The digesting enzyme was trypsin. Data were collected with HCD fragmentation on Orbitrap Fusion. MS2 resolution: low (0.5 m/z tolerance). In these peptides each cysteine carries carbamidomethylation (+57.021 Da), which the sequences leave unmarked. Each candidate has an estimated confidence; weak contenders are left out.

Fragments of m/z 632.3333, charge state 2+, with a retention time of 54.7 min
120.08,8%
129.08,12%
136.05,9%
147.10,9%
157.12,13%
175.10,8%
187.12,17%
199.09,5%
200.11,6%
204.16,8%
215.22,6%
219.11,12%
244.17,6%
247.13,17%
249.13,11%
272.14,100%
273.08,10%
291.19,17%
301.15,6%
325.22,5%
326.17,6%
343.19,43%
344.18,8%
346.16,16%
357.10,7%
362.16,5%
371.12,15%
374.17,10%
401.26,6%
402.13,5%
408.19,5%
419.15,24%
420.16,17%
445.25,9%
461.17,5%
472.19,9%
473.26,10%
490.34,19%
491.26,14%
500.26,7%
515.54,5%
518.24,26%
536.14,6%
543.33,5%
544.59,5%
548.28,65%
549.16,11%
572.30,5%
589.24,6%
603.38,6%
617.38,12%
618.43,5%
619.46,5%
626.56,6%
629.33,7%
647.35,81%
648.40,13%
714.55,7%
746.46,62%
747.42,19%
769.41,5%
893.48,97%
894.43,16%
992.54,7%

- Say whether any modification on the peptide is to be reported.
  No, none.

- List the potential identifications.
    VGDVFVVGAESGK | 99%

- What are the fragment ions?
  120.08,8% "F immonium"
129.08,12% "a2 or y1-H2O"
136.05,9% "unknown"
147.10,9% "y1"
157.12,13% "b2"
175.10,8% "unknown"
187.12,17% "y2-NH3"
199.09,5% "unknown"
200.11,6% "unknown"
204.16,8% "y2"
215.22,6% "unknown"
219.11,12% "unknown"
244.17,6% "a3"
247.13,17% "unknown"
249.13,11% "unknown"
272.14,100% "b3"
273.08,10% "unknown"
291.19,17% "y3"
301.15,6% "unknown"
325.22,5% "unknown"
326.17,6% "unknown"
343.19,43% "a4"
344.18,8% "unknown"
346.16,16% "unknown"
357.10,7% "unknown"
362.16,5% "unknown"
371.12,15% "b4"
374.17,10% "y8²⁺"
401.26,6% "unknown"
402.13,5% "unknown"
408.19,5% "unknown"
419.15,24% "unknown"
420.16,17% "unknown"
445.25,9% "unknown"
461.17,5% "unknown"
472.19,9% "unknown"
473.26,10% "y5-H2O"
490.34,19% "a5"
491.26,14% "y5"
500.26,7% "b5-H2O"
515.54,5% "unknown"
518.24,26% "b5"
536.14,6% "unknown"
543.33,5% "unknown"
544.59,5% "unknown"
548.28,65% "y6"
549.16,11% "y6+i"
572.30,5% "unknown"
589.24,6% "unknown"
603.38,6% "unknown"
617.38,12% "b6"
618.43,5% "b6+i"
619.46,5% "unknown"
626.56,6% "unknown"
629.33,7% "y7-H2O"
647.35,81% "y7"
648.40,13% "y7+i"
714.55,7% "unknown"
746.46,62% "y8"
747.42,19% "y8+i"
769.41,5% "unknown"
893.48,97% "y9"
894.43,16% "y9+i"
992.54,7% "y10"

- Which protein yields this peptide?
  Translation initiation factor IF-2 (infB, A0ABU5LQR0, Sphingomonas sanguinis), residues 662 to 674 (not unique: other genes encoding it, 4).

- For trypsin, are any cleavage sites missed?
  There are none.

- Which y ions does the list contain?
  y1, y2, y3, y5, y6, y7, y8, y9 and y10.